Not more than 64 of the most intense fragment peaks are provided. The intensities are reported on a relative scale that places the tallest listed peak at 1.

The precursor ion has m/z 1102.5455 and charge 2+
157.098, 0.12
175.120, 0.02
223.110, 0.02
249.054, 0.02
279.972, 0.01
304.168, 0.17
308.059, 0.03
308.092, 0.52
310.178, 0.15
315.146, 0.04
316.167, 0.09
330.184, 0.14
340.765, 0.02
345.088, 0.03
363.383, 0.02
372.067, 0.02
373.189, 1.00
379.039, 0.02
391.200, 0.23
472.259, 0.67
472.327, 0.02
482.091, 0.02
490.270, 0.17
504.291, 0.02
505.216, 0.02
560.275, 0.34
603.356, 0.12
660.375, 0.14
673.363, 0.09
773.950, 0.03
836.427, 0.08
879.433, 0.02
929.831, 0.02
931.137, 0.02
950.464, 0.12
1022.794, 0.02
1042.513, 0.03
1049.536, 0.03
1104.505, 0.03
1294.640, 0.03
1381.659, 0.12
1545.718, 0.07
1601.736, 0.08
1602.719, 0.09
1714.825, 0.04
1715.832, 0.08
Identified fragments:
b3-H2O	373.189
b4-H2O	472.259
y4	560.275
b3	391.200
b2	304.168
b4	490.270
y2	310.178
b6	660.375
y7	950.464
y11	1381.659
b1	157.098
b5	603.356
y5	673.363
y13	1601.736
y14 M+1	1715.832
y6	836.427
y14	1714.825
y8	1049.536
Candidates, best first:
- [+43.0058]-IFSVLGYSNMVNYISYYK, 0.90
Molecular formula: C104H150N22O29S
Calculated mass: 2203.0660 Da
Precursor mass error: +4.7 ppm
Bond coverage: 13 of 17
Taxon: Ixodes scapularis
Measured neutral mass: 2203.076 Da
Order not fixed by the main ion series: S8-M10, S15-Y16, Y17-K18

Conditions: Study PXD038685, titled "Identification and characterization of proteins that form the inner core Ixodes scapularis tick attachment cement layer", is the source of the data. The study covers Ixodes scapularis and Oryctolagus cuniculus. The sample: extract: urea protein extract, trypsin digest. Proteins were subjected to digestion with trypsin. Spectra from Q Exactive HF.